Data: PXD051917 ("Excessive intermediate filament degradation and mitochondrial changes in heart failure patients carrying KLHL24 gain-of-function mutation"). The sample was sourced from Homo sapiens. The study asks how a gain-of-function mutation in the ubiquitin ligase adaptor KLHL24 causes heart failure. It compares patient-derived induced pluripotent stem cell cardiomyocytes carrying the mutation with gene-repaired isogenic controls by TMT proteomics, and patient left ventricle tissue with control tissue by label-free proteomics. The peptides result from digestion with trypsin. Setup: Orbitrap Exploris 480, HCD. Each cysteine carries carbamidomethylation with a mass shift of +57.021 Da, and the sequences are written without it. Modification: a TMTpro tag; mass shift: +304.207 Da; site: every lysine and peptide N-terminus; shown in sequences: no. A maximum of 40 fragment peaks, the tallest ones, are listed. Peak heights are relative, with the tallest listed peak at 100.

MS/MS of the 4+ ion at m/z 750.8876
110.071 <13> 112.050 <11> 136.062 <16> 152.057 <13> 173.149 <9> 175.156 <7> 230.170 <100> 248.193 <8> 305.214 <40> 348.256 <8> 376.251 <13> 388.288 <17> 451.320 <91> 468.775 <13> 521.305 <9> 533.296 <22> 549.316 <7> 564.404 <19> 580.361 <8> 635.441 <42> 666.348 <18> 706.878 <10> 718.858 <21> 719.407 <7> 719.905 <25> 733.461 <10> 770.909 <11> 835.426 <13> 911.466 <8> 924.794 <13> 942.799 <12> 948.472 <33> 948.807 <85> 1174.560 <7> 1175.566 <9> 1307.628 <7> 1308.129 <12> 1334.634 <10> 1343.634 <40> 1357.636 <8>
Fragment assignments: 451.320 is y1 | 305.214 is tag ion | 533.296 is y6++ | 666.348 is y8++ | 110.071 is imm(H) | 835.426 is b8++ | 376.251 is b1 | 468.775 is y5++ | 770.909 is b7++ | 706.878 is b6++ | 1175.566 is b13++ | 348.256 is a1 | 580.361 is y2 | 549.316 is b4++
Best match: AKECWEQEHEEREAEK
Confidence: confident, 99%
Other candidates: none in contention
Theoretical neutral mass: 2999.5229 Da; Protein match: Troponin I, slow skeletal muscle (TNNI1, P19237); Location: 26-41; Species: Homo sapiens